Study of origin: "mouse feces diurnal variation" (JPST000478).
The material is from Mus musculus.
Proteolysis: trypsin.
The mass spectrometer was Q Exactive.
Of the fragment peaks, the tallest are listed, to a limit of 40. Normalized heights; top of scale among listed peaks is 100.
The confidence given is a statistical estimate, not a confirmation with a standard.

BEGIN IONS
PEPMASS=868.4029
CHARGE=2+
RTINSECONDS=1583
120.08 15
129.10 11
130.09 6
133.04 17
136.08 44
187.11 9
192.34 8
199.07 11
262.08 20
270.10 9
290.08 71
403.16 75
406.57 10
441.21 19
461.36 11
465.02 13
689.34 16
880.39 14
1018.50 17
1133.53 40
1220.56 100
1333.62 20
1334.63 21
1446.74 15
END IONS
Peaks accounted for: {"689.34": "y(6)", "1018.50": "y(9)", "1133.53": "y(10)", "1220.56": "y(11)", "1333.62": "y(12)", "1446.74": "y(13)", "290.08": "b(2)", "403.16": "b(3)", "133.04": "a(1)", "262.08": "a(2)", "1334.63": "y(12) isotope"}
Interpretation: C[+57.0215]ELLSDESLAVC[+57.0215]SPR
P(correct): 0.90
Calculated mass: 1734.7917 Da | Intensity explained: 70% | Bond coverage: 6 of 14 | Species: Mus musculus | Measured neutral mass: 1734.791 Da | Stretches of unproven order: C1-E2, E7-L9, A10-R15